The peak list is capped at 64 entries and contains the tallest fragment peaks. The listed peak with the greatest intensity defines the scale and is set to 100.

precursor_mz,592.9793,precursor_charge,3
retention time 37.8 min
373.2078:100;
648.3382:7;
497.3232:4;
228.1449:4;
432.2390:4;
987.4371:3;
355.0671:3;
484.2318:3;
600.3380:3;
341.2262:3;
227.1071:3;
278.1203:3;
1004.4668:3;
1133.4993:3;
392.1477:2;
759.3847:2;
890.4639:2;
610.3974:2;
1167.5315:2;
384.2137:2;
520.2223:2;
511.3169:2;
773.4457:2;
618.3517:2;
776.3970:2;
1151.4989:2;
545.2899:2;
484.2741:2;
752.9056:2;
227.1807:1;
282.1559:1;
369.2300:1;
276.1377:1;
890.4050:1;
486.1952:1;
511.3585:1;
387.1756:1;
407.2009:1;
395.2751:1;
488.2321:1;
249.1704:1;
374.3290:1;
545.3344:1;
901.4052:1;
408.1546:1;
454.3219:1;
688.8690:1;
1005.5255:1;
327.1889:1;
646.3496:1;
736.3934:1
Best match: GVVQLIYNNQFQPEK, 99%
Precursor mass error: -2.6 ppm
Explained intensity: 71%
Bond coverage: 8 of 14
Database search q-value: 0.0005
Annotated peaks:
227.11,int. PE
276.14,int. QF
373.21,y3
384.21,b4
484.23,y4-NH3
497.32,b5
520.22,int. YNNQ
610.40,b6
648.34,y5
688.87,y11-NH3 2+
759.38,y6-NH3
773.45,b7
776.40,y6
890.46,y7
987.44,y8-NH3
1004.47,y8
1167.53,y9

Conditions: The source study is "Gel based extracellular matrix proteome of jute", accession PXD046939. The sample was prepared from Corchorus olitorius. Sample details: strain: O-4; material: seedling. Proteolysis: trypsin. Mass spectrometer used: TripleTOF 6600.